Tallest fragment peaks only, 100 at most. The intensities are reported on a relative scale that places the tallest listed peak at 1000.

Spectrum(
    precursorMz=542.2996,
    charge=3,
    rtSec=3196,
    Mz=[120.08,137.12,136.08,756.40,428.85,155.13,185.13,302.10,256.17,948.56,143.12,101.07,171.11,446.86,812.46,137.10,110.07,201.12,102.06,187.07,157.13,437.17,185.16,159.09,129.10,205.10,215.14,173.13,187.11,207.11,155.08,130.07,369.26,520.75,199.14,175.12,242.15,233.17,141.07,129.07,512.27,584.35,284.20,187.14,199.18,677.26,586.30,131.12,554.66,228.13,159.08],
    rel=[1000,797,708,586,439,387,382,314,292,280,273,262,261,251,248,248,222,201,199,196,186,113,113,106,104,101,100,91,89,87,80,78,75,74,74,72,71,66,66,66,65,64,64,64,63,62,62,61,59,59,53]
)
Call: IGEDYVK(+8)DLSQLTK(+8) (near certain)
Matched intensity: 48%; Cleavages seen: 8 of 13; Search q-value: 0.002; Observed mass: 1623.877 Da; Order not shown by the fragments: E3-V6, D8-L9, S10-Q11
Fragment assignments: 155.13 (y1 +K(+8)) | 256.17 (y2 +T) | 369.26 (y3 +L) | 584.35 (y5 +SQ) | 812.46 (y7 +DL) | 948.56 (y8 +K(+8)) | 756.40 (y13 2+) | 171.11 (b2 +IG) | 137.12 (y1-H2O) | 512.27 (b9-H2O 2+) | 143.12 (a2) | 302.10 (internal GED) | 101.07 (imm Q) | 102.06 (imm E) | 136.08 (imm Y)

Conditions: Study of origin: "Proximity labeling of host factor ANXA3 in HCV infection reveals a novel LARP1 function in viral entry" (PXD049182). Recorded for this sample: organism: Homo sapiens; hepatitis C virus; strain: Huh7.5; material: cell lysate streptavidin pull-down; extract: biotinylated proteins, streptavidin enrichment, in-gel trypsin digest. Protein digestion was performed with trypsin. Spectra were acquired by HCD fragmentation; the instrument was Q Exactive.